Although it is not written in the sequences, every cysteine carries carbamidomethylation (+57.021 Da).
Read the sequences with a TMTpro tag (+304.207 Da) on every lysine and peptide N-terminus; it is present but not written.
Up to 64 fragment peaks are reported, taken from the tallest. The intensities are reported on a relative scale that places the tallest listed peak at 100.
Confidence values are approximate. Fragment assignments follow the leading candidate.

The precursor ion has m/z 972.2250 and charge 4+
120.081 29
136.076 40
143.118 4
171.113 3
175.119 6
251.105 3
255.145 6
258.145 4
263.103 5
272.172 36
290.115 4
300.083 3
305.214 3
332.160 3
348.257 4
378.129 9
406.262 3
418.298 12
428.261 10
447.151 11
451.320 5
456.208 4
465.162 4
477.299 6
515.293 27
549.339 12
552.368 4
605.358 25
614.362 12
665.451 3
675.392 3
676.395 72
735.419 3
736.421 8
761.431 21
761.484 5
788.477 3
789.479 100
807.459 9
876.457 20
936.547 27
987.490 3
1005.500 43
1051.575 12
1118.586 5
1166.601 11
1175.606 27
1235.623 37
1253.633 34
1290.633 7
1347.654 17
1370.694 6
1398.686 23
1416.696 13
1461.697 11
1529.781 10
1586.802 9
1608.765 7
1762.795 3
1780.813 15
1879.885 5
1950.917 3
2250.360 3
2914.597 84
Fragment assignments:
m/z 175.12: y1 +R
m/z 272.17: y2 +P
m/z 428.26: y4 +GV
m/z 515.29: y5 +S
m/z 614.36: y6 +V
m/z 761.43: y7 +F
m/z 876.46: y8 +D
m/z 1005.50: y9 +E
m/z 1118.59: y10 +I
m/z 1175.61: y11 +G
m/z 1290.63: y12 +D
m/z 1347.65: y13 +G
m/z 1461.70: y14 +N
m/z 1608.77: y15 +F
m/z 1780.81: y17 +GD
m/z 1879.89: y18 +V
m/z 1950.92: y19 +A
m/z 406.26: b1 +T
m/z 477.30: b2 +A
m/z 605.36: b3 +Q
m/z 676.40: b4 +A
m/z 789.48: b5 +I
m/z 936.55: b6 +F
m/z 1051.58: b7 +D
m/z 1166.60: b8 +D
m/z 1253.63: b9 +S
m/z 1416.70: b10 +Y
m/z 1529.78: b11 +L
m/z 1586.80: b12 +G
m/z 255.15: y2-17
m/z 987.49: y9-18
m/z 1762.80: y17-18
m/z 1235.62: b9-18
m/z 1398.69: b10-18
m/z 761.48: a5
m/z 143.12: internal-LG-28
m/z 171.11: internal-LG
m/z 251.11: internal-SY
m/z 258.15: internal-SVA
m/z 263.10: internal-FD
m/z 378.13: internal-FDD
m/z 465.16: internal-FDDS
m/z 120.08: imm(F)
m/z 136.08: imm(Y)
m/z 305.21: whole tag
Peptide: TAQAIFDDSYLGYSVAVGDFNGDGIEDFVSGVPR (near certain, 99%)
Modifications: only the fixed ones
Chemical formula: C168[13C]7H258N40[15N]2O58
Theoretical neutral mass: 3884.8706 Da
Explained intensity: 81%

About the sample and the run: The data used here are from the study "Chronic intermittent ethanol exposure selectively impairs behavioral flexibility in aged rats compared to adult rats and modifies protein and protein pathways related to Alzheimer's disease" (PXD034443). Organism(s): Rattus norvegicus. Conditions of this sample: material: hippocampus; time: aged (70 weeks old at start); tmt mix: ethanol gavage and water gavage rats; fraction: 21. Protein digestion was performed with trypsin. The mass spectrometer used for acquisition was Q Exactive HF.